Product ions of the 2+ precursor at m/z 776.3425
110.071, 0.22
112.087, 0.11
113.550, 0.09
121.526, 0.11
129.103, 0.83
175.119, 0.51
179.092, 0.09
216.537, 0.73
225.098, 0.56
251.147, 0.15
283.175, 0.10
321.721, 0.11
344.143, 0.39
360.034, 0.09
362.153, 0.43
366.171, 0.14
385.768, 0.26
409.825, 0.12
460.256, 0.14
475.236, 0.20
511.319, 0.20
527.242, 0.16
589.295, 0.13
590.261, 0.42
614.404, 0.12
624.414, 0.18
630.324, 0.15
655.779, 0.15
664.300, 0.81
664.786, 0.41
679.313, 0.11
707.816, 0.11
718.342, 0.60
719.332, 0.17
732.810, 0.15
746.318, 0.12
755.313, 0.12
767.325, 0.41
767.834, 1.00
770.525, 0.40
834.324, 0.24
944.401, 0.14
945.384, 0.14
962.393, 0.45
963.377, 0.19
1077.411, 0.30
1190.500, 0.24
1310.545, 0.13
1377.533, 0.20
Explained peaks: 175.119 y1 +R, 460.256 y3 +RE, 589.295 y4 +E, 718.342 y5 +E, 962.393 y7 +ED, 1190.500 y9 +LD, 664.300 y10^2 +H, 732.810 y11^2 +H, 225.098 b2 +SH, 362.153 b3 +H, 475.236 b4 +L, 590.261 b5 +D, 834.324 b7 +ED, 963.377 b8 +E, 1377.533 b11 +ERE, 944.401 y7-H2O, 1310.545 y10-NH3, 655.779 y10-NH3^2, 344.143 b3-H2O, 945.384 b8-H2O, 767.325 precursor-H2O^2, 767.834 precursor-NH3^2, 251.147 internal HL, 366.171 internal HLD, 110.071 imm H, 112.087 imm R-NH3
Putative peptide: SHHLDEDEERER
Confidence: 99%
PTMs: none; Formula: C61H94N22O26; Theoretical neutral mass: 1550.6710 Da; Precursor error: -0.3 ppm; Bonds covered: 9 of 11; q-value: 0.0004; Organism: Mus musculus; Precursor neutral mass: 1550.670 Da; Order not shown by the fragments: E6-D7, R10-E11

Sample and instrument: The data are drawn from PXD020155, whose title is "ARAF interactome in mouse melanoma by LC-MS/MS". Biological source: Mus musculus. Sample conditions: strain: NRAS-mutated mouse melanoma cells; material: cultured melanoma cells; medium: HAM F-12 with 10% fetal bovine serum; extract: anti-ARAF immunoprecipitation, on-bead tryptic digest. Peptides were generated by digestion with trypsin. Fragmentation by HCD; spectra measured on Q Exactive HF-X.